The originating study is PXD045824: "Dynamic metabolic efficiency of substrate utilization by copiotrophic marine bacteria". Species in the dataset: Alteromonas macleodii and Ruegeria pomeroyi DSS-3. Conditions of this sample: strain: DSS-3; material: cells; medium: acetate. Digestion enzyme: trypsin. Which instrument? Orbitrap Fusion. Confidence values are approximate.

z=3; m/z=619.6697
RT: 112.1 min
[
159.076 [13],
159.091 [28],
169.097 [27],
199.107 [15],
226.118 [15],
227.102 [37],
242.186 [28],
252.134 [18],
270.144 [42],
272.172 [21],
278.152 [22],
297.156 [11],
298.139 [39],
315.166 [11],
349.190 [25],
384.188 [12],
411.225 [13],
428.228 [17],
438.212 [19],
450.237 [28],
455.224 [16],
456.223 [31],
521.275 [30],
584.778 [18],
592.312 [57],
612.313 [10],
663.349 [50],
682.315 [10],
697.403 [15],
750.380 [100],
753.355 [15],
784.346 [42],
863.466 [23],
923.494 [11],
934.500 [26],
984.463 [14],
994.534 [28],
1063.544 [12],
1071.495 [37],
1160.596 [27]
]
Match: LKPATWPEALSAAATAMK
Chance of being right: 99%
Modifications: none
Elemental formula: C84H137N21O24S
Monoisotopic mass: 1855.9866 Da
Mass error: +0.4 ppm
Matched intensity: 76%
Bonds covered: 12 of 17
Taxon: Ruegeria pomeroyi
Peak identities: 159.076 [int SA], 159.091 [Imm-W], 169.097 [int PA], 199.107 [int PE-28], 227.102 [int PE], 242.186 [b2], 252.134 [y5-18^2+], 270.144 [int PAT], 278.152 [y2], 298.139 [int PEA], 315.166 [int AAAT], 349.190 [y3], 411.225 [int PEAL], 450.237 [y4], 456.223 [int PATW], 521.275 [y5], 592.312 [y6], 663.349 [y7], 682.315 [int PATWPE], 697.403 [b6], 750.380 [y8], 863.466 [y9], 923.494 [b8], 934.500 [y10], 994.534 [b9], 1063.544 [y11], 1160.596 [y12]